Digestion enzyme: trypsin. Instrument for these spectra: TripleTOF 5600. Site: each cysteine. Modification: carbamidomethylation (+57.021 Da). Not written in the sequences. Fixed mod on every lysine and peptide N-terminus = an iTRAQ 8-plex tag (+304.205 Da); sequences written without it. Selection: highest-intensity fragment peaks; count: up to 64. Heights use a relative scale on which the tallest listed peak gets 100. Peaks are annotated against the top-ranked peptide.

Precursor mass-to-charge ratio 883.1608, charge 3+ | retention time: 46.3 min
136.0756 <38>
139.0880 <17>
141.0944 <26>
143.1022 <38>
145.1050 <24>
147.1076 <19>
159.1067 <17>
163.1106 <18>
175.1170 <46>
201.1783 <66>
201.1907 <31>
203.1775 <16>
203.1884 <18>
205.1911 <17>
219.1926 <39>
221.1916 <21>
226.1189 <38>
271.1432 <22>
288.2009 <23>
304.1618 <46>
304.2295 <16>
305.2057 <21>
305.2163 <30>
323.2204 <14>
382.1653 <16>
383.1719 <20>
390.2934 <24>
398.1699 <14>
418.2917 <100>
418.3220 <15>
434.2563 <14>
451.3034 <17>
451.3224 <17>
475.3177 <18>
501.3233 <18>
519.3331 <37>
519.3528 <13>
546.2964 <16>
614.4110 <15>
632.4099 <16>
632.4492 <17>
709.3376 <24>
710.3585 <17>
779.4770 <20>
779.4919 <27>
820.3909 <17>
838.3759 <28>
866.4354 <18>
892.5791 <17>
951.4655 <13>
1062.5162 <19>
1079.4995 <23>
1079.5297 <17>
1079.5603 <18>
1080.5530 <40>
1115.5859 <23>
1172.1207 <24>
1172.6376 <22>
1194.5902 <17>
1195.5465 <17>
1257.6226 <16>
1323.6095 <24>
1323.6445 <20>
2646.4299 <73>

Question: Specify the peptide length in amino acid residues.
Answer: 16 residues in total.

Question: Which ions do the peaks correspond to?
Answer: 175.12 (y1), 304.16 (y2), 546.30 (y4), 709.34 (y5), 838.38 (y6), 951.47 (y7), 1079.53 (y8), 1323.61 (y10), 1115.59 (y15^2), 418.29 (b1), 519.35 (b2), 779.49 (b4), 892.58 (b5), 1172.64 (b14^2), 820.39 (y6-H2O), 1062.52 (y8-NH3), 501.32 (b2-H2O), 614.41 (b3-H2O), 390.29 (a1), 136.08 (imm(Y))

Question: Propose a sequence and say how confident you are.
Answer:
- ITLFLKEDQLEYLEER (high, 99%)

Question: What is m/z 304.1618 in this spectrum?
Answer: m/z 304.1618 is identified as y2, representing the last 2 residues (ER), charge 1+.

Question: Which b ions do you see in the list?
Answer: b1, b2, b4, b5 and b14.

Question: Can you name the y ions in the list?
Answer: y1, y2, y4, y5, y6, y7, y8, y10 and y15.

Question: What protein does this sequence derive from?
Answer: Histidine kinase/HSP90-like ATPase domain-containing protein (Ahy_B01g052015, A0A445AND8), residues 174 to 189 (not unique: other genes encoding it, 3).